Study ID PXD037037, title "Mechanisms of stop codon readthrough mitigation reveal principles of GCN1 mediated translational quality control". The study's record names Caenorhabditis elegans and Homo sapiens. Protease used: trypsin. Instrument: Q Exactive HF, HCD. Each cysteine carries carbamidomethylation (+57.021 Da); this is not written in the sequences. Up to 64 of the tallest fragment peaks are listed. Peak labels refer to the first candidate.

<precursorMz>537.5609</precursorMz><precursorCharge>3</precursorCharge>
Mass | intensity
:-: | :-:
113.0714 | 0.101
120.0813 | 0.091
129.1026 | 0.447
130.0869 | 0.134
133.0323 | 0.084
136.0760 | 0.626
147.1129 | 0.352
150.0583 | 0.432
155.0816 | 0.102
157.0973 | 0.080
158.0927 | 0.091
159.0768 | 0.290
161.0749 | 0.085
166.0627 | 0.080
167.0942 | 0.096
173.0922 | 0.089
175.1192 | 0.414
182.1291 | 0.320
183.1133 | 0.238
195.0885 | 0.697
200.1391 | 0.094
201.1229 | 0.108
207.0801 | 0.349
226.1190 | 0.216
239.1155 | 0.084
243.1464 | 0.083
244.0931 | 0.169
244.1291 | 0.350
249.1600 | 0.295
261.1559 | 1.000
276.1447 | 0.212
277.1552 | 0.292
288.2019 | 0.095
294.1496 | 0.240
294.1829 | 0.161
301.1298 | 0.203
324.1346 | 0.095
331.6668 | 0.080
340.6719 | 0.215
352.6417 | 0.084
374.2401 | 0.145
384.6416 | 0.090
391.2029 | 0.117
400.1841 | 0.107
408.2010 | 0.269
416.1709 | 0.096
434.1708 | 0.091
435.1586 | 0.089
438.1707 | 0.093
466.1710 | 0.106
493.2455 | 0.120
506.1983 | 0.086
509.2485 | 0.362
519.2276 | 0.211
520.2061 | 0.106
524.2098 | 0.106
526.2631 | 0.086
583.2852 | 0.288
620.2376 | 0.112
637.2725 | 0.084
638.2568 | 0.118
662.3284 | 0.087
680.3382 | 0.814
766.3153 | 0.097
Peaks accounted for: 175.1192 y1 | 526.2631 y4 | 583.2852 y5 | 680.3382 y6 | 340.6719 y6^2 | 301.1298 b2 | 466.1710 b8^2 | 158.0927 y1-NH3 | 662.3284 y6-H2O | 331.6668 y6-H2O^2 | 136.0760 imm(Y)
Ranking: {"YHGHSM(+15.99)SDPGTSYR": 0.90}
Modified residues: oxidation on M6
Chemical formula: C67H95N21O24S
Error: +1.8 ppm
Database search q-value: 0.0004
Species: Caenorhabditis elegans
Precursor neutral mass: 1609.661 Da
Order not fixed by the main ion series: Y1-H2, G3-D8, T11-Y13